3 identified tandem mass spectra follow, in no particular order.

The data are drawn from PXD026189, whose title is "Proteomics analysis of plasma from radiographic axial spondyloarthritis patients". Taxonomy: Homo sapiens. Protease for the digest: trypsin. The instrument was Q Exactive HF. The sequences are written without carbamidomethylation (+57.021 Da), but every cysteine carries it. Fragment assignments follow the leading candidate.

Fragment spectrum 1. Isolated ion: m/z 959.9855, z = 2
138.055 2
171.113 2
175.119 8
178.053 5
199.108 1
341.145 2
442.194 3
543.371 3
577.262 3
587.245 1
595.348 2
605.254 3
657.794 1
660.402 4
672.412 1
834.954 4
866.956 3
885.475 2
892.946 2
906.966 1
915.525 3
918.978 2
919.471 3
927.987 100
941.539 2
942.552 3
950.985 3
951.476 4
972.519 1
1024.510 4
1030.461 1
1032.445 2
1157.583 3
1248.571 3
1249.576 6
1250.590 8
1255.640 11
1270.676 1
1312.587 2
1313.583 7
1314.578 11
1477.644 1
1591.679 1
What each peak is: 175.119 -> y1, 543.371 -> y4, 672.412 -> y5, 866.956 -> y15++, 885.475 -> y7-NH3, 972.519 -> y8-NH3, 1157.583 -> y10-NH3, 1270.676 -> y11-NH3, 834.954 -> y15-CH4SO++, 927.987 -> p-CH4SO++, 950.985 -> p-H2O++, 951.476 -> p-NH3++
Suggested sequence: GEVQAM[Oxidation]LGQSTEELRVR
Estimated confidence: 0.90
Other contenders: n/a

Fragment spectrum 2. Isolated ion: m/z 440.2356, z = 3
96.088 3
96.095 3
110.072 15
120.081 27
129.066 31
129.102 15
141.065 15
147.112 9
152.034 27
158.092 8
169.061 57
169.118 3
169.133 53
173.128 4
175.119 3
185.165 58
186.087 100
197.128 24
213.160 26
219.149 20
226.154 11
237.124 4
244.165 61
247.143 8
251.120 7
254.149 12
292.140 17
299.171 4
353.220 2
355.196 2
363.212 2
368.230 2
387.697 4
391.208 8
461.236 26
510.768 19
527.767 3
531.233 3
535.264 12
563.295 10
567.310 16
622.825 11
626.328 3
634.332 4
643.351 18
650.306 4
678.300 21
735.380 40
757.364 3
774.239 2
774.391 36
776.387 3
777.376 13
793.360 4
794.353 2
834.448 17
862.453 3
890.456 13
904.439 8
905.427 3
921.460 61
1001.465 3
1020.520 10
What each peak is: 147.112 -> y1, 244.165 -> y2, 643.351 -> y5, 774.391 -> y6, 387.697 -> y6++, 921.460 -> y7, 461.236 -> y7++, 1020.520 -> y8, 510.768 -> y8++, 567.310 -> y9++, 186.087 -> b2, 299.171 -> b3, 129.102 -> y1-H2O, 226.154 -> y2-H2O, 355.196 -> y3-H2O, 626.328 -> y5-NH3, 757.364 -> y6-NH3, 904.439 -> y7-NH3, 622.825 -> y10-NH3++, 169.061 -> b2-NH3, 158.092 -> a2, 185.165 -> internal IV-CO, 213.160 -> internal IV, 219.149 -> internal VF-CO, 247.143 -> internal VF, 531.233 -> internal MNRE, 120.081 -> immonium F
Suggested sequence: GQIVFMNREPK
Estimated confidence: 0.99
Other contenders: n/a

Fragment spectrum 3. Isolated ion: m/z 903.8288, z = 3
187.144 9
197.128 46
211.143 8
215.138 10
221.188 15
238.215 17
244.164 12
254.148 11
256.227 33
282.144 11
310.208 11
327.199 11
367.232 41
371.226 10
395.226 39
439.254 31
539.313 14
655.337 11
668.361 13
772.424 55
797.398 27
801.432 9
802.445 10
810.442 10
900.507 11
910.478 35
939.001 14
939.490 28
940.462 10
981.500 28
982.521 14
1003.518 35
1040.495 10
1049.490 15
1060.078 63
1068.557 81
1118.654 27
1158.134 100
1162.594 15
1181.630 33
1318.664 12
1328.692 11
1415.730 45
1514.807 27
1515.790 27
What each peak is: 539.313 -> y4, 668.361 -> y5, 797.398 -> y6, 910.478 -> y7, 981.500 -> y8, 1068.557 -> y9, 1181.630 -> y10, 1328.692 -> y11, 1415.730 -> y12, 1514.807 -> y13, 939.001 -> y16++, 1003.518 -> y17++, 1060.078 -> y18++, 1158.134 -> y20++, 282.144 -> b3, 395.226 -> b4, 900.507 -> b17++, 254.148 -> a3, 367.232 -> a4, 197.128 -> internal PV, 211.143 -> internal LP, 310.208 -> internal LPV, 439.254 -> internal PVLE
Suggested sequence: [Gln->pyro-Glu]-QGLLPVLESFKVSFLSALEEYTKK
Estimated confidence: 0.99
Other contenders: n/a